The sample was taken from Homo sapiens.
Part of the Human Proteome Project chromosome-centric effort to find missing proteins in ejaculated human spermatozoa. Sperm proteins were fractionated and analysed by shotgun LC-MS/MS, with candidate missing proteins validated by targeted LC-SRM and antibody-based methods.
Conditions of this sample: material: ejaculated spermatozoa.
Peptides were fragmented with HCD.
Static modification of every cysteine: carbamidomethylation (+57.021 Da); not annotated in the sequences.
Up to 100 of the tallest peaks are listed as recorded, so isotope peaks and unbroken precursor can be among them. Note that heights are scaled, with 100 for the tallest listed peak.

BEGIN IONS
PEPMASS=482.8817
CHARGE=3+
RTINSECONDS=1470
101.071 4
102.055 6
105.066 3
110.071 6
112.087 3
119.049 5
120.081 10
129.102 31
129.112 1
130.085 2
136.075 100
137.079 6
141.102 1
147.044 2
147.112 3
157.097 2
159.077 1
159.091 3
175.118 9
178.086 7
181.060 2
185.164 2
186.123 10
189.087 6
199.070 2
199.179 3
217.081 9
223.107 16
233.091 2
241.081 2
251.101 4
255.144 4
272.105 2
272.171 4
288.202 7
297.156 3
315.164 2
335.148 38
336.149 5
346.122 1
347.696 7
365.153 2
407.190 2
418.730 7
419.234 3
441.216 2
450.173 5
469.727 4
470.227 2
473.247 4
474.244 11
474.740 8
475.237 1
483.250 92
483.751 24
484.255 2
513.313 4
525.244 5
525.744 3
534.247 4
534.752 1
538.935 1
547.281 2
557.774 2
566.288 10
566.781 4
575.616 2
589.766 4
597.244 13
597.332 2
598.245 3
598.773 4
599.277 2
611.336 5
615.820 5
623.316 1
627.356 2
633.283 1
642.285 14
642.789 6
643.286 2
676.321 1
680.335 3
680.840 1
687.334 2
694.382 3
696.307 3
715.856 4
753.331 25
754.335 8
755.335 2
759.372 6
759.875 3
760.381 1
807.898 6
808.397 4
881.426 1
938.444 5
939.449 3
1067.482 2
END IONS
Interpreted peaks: 175.118 (y1 +R), 335.148 (y2 +C), 450.173 (y3 +D), 597.244 (y4 +F), 696.307 (y5 +V), 753.331 (y6 +G), 881.426 (y7 +K), 441.216 (y7++), 938.444 (y8 +G), 469.727 (y8++), 1067.482 (y9 +E), 534.247 (y9++), 598.773 (y10++ +E), 642.285 (y11++ +S), 251.101 (b2 +YS), 217.081 (y3-NH3++), 525.244 (y9-H2O++), 589.766 (y10-H2O++), 633.283 (y11-H2O++), 233.091 (b2-H2O), 223.107 (a2), 129.102 (GV-CO internal), 157.097 (GV internal), 186.123 (GK internal), 297.156 (EGK-H2O internal), 315.164 (EGK internal), 346.122 (SEE internal), 102.055 (immonium E), 112.087 (immonium R-NH3), 120.081 (immonium F), 129.112 (immonium R), 136.075 (immonium Y), 137.079 (immonium Y isotope), 336.149 (y2 isotope), 470.227 (y8++ isotope), 525.744 (y9-H2O++ isotope), 534.752 (y9++ isotope), 598.245 (y4 isotope), 599.277 (y10++ isotope), 642.789 (y11++ isotope), 643.286 (y11++ 2nd isotope), 754.335 (y6 isotope), 755.335 (y6 2nd isotope), 939.449 (y8 isotope)
Proposed sequence: YSEEGKGVFDCR [0.99]
Modifications: only the fixed ones
Monoisotopic mass: 1445.6245 Da
Precursor error: -0.9 ppm
Backbone bonds with an ion: 11 of 11
Residues the ladder does not order: none